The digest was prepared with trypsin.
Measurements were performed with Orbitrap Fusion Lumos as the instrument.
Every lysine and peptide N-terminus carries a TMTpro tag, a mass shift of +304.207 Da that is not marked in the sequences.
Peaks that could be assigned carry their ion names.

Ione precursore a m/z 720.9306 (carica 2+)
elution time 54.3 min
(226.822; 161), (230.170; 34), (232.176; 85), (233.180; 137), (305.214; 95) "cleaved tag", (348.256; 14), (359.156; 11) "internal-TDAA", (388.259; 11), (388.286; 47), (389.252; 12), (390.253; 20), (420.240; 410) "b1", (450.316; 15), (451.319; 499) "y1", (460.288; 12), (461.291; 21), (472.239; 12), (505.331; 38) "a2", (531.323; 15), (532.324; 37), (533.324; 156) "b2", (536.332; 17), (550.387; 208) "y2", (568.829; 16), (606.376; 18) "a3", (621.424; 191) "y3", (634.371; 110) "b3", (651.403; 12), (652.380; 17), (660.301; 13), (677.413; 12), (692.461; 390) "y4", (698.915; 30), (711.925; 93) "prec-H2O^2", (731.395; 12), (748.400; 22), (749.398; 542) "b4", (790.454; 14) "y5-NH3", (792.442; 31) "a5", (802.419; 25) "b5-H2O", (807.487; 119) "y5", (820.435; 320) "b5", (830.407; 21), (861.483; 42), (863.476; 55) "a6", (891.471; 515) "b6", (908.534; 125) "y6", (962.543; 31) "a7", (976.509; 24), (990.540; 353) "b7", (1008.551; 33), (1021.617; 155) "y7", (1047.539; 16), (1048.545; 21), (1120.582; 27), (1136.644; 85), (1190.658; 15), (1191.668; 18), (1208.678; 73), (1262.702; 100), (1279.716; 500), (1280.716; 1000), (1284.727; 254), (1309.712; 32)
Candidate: DLTDAAVK (high, 99%)
Mods: only the fixed ones
Formula: C51[13C]14H111N11[15N]4O20
Monoisotopic mass: 1439.8481 Da
Mass error: -1.0 ppm
Explained intensity: 60%
Backbone bonds with an ion: 7 of 7
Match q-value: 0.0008
Stretches of unproven order: none